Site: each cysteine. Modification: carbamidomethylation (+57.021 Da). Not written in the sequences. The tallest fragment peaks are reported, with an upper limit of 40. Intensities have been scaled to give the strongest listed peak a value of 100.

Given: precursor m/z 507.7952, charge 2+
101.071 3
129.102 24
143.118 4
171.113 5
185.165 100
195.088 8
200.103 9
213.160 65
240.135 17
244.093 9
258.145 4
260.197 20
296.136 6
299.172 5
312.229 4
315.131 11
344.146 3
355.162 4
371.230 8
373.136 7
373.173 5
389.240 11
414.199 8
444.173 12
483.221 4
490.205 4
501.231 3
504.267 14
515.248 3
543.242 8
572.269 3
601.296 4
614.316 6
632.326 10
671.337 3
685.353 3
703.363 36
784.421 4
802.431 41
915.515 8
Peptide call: VLVAQDEKL
P(correct): 99%
Theoretical neutral mass: 1013.5757 Da | Bond coverage: 7 of 8 | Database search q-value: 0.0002 | From protein: Probable electron transfer flavoprotein subunit alpha, mitochondrial (F27D4.1, Q93615) | Location: 77-85 | Organism: Caenorhabditis elegans | Neutral mass: 1013.576 Da
Ions assigned: {"260.197": "y2 +KL", "389.240": "y3 +E", "504.267": "y4 +D", "632.326": "y5 +Q", "703.363": "y6 +A", "802.431": "y7 +V", "915.515": "y8 +L", "213.160": "b2 +VL", "312.229": "b3 +V", "371.230": "y3-H2O", "614.316": "y5-H2O", "685.353": "y6-H2O", "784.421": "y7-H2O", "185.165": "a2", "143.118": "int VA-CO", "171.113": "int VA", "200.103": "int AQ", "240.135": "int EK-H2O", "244.093": "int QD", "258.145": "int EK", "299.172": "int VAQ", "315.131": "int AQD", "355.162": "int DEK-H2O", "373.136": "int QDE", "373.173": "int DEK", "414.199": "int VAQD", "444.173": "int AQDE", "501.231": "int QDEK", "101.071": "Q immonium"}

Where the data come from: The origin of the sample is Caenorhabditis elegans. Experimental condition: strain: syp-4::ha(ie29); gfp::cosa-1(meIs8); genotype: HA-tagged SYP-4, GFP-tagged COSA-1; material: meiotic nuclei from germline; time: young adult (48 hours after L1); medium: peptone-enriched nematode growth medium with E. coli OP50; treatment: bait: anti-HA antibody (SYP-4::HA); extract: anti-HA immunoprecipitation, in-gel digestion. The sample was digested using chymotrypsin.